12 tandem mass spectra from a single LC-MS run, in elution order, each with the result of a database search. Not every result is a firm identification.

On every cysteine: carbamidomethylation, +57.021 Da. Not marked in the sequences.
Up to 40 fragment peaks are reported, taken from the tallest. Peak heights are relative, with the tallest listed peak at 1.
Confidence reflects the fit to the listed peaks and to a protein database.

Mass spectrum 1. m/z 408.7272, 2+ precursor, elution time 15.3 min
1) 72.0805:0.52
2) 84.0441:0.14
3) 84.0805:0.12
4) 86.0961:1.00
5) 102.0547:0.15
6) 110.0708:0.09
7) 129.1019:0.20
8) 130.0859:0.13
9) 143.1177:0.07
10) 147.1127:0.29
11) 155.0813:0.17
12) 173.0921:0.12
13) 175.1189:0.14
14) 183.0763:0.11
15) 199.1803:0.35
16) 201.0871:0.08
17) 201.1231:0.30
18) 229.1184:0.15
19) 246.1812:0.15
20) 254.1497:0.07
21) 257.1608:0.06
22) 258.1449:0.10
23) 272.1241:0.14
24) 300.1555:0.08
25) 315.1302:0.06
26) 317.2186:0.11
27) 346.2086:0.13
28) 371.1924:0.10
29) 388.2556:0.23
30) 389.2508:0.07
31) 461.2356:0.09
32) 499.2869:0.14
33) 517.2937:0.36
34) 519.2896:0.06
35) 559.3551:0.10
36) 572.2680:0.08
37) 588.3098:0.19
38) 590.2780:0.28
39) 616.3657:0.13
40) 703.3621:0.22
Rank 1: LLEDAQK
Est. probability: 95%
Next best: none found
Modified residues: none; Elemental formula: C35H61N9O13; Theoretical neutral mass: 815.4389 Da; Cleavages seen: 5 of 6; Measured neutral mass: 815.440 Da
Interpreted peaks: 147.11 -> y1 +K, 346.21 -> y3 +AQ, 461.24 -> y4 +D, 590.28 -> y5 +E, 703.36 -> y6 +L, 129.10 -> y1-H2O, 130.09 -> y1-NH3, 257.16 -> y2-H2O, 258.14 -> y2-NH3, 572.27 -> y5-H2O, 199.18 -> a2, 315.13 -> DAQ internal, 84.04 -> immonium E-H2O, 84.08 -> immonium K-NH3, 86.10 -> immonium L/I, 102.05 -> immonium E

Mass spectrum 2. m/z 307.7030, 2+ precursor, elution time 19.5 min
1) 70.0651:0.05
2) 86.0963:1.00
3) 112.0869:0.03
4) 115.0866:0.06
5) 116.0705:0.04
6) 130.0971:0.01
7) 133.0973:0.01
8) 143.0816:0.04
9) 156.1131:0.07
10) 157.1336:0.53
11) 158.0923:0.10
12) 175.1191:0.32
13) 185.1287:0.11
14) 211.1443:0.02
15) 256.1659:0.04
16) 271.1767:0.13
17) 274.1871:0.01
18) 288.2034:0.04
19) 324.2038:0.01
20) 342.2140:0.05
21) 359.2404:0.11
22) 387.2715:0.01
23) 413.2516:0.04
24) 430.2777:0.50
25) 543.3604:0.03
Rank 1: unassigned
Measured neutral mass: 613.391 Da

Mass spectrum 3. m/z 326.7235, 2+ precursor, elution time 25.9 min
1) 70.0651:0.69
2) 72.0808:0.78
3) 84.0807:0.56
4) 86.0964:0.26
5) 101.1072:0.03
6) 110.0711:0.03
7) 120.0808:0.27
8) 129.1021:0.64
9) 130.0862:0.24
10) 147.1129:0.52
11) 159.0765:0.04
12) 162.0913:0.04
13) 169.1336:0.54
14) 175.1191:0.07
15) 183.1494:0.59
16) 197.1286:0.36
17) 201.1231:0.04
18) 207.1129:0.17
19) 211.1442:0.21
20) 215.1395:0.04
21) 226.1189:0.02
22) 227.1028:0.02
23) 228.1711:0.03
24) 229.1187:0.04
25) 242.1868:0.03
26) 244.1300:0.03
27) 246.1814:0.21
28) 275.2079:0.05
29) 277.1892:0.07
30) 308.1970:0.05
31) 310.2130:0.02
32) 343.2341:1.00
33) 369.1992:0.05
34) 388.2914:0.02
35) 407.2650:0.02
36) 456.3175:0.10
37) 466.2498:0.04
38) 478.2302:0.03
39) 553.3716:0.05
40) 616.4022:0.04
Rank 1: no confident match
Measured neutral mass: 651.432 Da

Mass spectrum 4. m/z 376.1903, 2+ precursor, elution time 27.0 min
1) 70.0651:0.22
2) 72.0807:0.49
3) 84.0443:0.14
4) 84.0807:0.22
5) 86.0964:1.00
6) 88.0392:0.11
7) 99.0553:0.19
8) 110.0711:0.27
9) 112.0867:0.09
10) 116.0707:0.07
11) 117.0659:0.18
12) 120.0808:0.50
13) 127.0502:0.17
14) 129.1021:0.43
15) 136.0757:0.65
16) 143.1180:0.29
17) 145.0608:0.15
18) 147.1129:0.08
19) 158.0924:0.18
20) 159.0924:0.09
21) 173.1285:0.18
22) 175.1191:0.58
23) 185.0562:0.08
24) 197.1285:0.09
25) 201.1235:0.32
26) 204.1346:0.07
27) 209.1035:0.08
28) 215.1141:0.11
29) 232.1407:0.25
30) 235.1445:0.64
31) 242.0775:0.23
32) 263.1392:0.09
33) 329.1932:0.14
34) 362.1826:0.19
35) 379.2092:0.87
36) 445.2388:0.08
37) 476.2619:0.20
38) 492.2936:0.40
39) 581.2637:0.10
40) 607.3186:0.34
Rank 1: GSDIFGR
Est. probability: 95%
Next best: none found
Modified residues: none; Elemental formula: C32H50N10O11; Theoretical neutral mass: 750.3661 Da; Cleavages seen: 5 of 6; Measured neutral mass: 750.366 Da
Interpreted peaks: 175.12 -> y1 +R, 232.14 -> y2 +G, 379.21 -> y3 +F, 492.29 -> y4 +I, 607.32 -> y5 +D, 145.06 -> b2 +GS, 158.09 -> y1-NH3, 215.11 -> y2-NH3, 362.18 -> y3-NH3, 127.05 -> b2-H2O, 242.08 -> b3-H2O, 117.07 -> a2, 86.10 -> immonium L/I, 88.04 -> immonium D, 112.09 -> immonium R-NH3, 120.08 -> immonium F

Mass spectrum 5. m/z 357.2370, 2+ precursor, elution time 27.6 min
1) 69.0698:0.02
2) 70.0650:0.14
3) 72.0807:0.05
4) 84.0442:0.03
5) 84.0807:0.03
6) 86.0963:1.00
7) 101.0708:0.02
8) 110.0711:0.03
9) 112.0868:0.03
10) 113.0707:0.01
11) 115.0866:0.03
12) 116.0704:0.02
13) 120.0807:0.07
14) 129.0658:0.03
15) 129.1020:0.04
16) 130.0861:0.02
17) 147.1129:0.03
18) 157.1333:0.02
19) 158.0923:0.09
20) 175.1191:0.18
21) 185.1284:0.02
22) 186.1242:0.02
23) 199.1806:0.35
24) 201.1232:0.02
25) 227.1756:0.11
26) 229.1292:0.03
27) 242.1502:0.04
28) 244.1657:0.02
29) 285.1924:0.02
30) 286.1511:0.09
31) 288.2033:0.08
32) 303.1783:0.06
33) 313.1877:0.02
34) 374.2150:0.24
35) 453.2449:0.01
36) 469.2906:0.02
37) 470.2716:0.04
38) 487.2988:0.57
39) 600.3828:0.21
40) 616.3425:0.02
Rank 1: ILLAGAR
Est. probability: 45%
Next best: LLLAGAR [45%]
Leucine and isoleucine cannot be told apart here.
Measured neutral mass: 712.459 Da
Interpreted peaks (top candidate): 175.12 -> y1 +R, 303.18 -> y3 +GA, 374.22 -> y4 +A, 487.30 -> y5 +L, 600.38 -> y6 +L, 227.18 -> b2 +IL, 158.09 -> y1-NH3, 229.13 -> y2-NH3, 286.15 -> y3-NH3, 470.27 -> y5-NH3, 199.18 -> a2, 101.07 -> AG-CO internal, 129.07 -> AG internal, 157.13 -> LA-CO internal, 185.13 -> LA internal, 242.15 -> LAG internal, 313.19 -> LAGA internal, 86.10 -> immonium L/I, 112.09 -> immonium R-NH3

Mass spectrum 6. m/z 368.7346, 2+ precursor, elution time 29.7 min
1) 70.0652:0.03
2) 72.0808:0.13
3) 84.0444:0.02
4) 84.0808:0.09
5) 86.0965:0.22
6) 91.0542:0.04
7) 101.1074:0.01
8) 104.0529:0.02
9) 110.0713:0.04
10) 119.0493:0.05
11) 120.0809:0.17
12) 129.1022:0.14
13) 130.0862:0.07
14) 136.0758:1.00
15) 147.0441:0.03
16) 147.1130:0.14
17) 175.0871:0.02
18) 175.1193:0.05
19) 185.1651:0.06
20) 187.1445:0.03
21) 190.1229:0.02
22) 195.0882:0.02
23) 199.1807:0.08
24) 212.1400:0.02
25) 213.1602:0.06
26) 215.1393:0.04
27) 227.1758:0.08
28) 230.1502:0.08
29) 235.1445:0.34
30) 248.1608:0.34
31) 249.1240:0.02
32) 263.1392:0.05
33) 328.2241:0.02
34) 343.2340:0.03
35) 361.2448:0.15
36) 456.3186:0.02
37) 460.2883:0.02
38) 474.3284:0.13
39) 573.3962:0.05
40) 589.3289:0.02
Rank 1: not identified
Measured neutral mass: 735.455 Da

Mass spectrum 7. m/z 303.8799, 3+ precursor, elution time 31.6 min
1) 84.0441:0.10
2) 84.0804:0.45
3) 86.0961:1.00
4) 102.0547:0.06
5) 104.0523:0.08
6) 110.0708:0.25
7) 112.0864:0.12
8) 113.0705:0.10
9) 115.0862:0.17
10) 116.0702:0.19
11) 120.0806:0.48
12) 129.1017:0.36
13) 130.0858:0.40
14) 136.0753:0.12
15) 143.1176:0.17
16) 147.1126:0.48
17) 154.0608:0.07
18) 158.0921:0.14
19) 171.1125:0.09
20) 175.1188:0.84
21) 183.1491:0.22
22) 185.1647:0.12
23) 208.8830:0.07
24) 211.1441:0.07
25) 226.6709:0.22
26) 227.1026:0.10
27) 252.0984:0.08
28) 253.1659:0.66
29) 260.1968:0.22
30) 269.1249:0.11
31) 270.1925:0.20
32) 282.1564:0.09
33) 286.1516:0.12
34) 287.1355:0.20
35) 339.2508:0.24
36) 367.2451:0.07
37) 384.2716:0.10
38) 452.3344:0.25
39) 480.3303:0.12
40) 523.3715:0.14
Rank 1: LRPIAVIK
Est. probability: 80%
Next best: none found
Measured neutral mass: 908.618 Da
Interpreted peaks: 147.11 -> y1 +K, 260.20 -> y2 +I, 270.19 -> b2 +LR, 367.25 -> b3 +P, 480.33 -> b4 +I, 129.10 -> y1-H2O, 130.09 -> y1-NH3, 253.17 -> b2-NH3, 175.12 -> b3-H2O++, 339.25 -> a3, 452.33 -> a4, 143.12 -> AV-CO internal, 171.11 -> AV internal, 183.15 -> PI-CO internal, 211.14 -> PI internal, 84.08 -> immonium K-NH3, 86.10 -> immonium L/I, 112.09 -> immonium R-NH3

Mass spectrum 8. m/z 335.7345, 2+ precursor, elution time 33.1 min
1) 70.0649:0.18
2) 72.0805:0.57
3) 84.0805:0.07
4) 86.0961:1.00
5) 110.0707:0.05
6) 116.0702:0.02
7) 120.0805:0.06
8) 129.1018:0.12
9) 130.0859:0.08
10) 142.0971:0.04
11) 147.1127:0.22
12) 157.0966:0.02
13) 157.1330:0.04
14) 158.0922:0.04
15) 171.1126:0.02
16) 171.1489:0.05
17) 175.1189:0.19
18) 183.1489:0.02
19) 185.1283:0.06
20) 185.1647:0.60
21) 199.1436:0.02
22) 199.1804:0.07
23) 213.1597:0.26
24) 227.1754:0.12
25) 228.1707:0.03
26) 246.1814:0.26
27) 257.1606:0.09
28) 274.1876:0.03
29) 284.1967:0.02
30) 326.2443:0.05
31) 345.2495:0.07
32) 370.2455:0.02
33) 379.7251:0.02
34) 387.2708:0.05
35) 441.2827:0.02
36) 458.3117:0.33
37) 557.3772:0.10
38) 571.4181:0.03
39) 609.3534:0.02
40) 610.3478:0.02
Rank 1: none found
Measured neutral mass: 669.454 Da

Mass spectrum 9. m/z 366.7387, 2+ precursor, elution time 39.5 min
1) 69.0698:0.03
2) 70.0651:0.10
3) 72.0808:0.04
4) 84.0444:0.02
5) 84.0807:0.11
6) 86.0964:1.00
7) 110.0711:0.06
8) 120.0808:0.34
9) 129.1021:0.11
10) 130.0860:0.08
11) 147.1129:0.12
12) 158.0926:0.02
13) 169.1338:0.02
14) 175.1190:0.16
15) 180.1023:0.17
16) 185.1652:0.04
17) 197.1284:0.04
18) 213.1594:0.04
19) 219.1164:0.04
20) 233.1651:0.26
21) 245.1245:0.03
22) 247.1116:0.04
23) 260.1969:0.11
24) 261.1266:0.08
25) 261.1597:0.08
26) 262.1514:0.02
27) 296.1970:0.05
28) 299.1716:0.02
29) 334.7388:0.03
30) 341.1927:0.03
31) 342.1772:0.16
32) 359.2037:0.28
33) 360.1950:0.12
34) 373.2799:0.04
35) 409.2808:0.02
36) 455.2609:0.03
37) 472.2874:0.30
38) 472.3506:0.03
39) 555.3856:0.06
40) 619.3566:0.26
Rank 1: unknown
Measured neutral mass: 731.463 Da

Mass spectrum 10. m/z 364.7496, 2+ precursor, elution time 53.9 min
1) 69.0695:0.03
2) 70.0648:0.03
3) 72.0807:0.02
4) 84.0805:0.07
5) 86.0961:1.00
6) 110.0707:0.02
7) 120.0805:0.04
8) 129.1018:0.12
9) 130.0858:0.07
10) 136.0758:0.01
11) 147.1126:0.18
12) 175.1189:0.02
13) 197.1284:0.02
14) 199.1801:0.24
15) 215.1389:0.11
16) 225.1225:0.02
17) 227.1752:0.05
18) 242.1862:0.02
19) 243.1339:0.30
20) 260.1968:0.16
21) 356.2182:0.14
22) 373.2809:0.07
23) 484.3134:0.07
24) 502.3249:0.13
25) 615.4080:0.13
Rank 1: unassigned
Measured neutral mass: 727.485 Da

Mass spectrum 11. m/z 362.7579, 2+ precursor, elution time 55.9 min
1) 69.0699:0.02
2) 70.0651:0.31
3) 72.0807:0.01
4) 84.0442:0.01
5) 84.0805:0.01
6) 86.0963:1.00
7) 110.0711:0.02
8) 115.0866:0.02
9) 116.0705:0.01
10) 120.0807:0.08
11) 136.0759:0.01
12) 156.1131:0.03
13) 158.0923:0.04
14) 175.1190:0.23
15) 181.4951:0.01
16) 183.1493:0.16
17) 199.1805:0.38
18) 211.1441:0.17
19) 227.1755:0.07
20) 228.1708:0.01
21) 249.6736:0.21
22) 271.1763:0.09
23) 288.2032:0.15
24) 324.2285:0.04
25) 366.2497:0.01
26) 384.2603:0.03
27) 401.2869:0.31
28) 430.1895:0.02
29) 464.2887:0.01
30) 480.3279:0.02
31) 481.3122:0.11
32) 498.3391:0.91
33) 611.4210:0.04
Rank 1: unknown
Measured neutral mass: 723.501 Da

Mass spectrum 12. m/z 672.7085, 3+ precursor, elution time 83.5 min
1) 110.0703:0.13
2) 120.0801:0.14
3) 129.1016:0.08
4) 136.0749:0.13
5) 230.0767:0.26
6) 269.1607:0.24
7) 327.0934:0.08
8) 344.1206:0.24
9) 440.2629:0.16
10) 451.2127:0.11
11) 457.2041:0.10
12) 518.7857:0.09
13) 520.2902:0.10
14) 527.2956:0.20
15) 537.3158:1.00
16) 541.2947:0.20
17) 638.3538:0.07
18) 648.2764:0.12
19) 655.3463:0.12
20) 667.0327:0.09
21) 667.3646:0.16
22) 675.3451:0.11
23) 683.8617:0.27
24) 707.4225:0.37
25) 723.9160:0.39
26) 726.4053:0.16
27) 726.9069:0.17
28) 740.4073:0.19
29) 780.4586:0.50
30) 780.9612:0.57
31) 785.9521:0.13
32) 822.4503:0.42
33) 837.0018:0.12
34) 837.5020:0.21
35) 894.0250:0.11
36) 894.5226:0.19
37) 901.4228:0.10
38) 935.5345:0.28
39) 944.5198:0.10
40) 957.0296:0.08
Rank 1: QVRVELAIYPQEALASTK
Est. probability: 55%
Next best: LSSLSPSAESLSRRLGLSR [10%]
More than one peptide fits the precursor and some of the fragments.
Measured neutral mass: 2015.104 Da
Interpreted peaks (top candidate): 944.52 -> y9, 129.10 -> y1-H2O, 935.53 -> y17-H2O++, 707.42 -> b6-H2O, 740.41 -> b13-H2O++, 667.03 -> precursor-NH3+++, 136.07 -> immonium Y, 667.36 -> precursor-NH3+++ isotope

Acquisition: The sample was obtained from Toxoplasma gondii ME49. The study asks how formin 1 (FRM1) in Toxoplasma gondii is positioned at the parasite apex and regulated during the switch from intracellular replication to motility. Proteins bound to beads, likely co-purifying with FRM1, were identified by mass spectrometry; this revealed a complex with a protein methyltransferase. Conditions of this sample: strain: ME49; extract: in-gel tryptic digest. Cleavage enzyme: trypsin. MS/MS acquired on Orbitrap Eclipse.